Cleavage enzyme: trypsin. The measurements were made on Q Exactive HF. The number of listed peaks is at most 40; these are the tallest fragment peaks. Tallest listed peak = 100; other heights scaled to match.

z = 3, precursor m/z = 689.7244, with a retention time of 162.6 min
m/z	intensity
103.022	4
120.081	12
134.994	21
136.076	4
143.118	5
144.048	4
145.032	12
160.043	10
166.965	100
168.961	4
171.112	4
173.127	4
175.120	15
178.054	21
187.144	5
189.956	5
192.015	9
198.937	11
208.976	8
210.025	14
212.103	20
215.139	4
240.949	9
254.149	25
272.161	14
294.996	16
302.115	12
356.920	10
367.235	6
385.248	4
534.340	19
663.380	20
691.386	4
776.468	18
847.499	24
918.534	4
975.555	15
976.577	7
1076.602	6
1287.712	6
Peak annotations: 175.120 [y1], 534.340 [y4], 663.380 [y5], 776.468 [y6], 847.499 [y7], 918.534 [y8], 975.555 [y9], 1076.602 [y10], 1287.712 [y12], 171.112 [b2], 272.161 [b3], 385.248 [b4], 254.149 [b3-H2O], 367.235 [b4-H2O], 143.118 [a2], 212.103 [internal GGP], 120.081 [imm F]
Top hit: GLTLLGGPAPNTGAALEFVLR [99%]
Modifications: none | Precursor error: -0.5 ppm | Share of listed intensity explained: 43% | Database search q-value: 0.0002 | Residues whose order the peaks leave open: G1-L2, L5-A9, P10-N11, F18-L20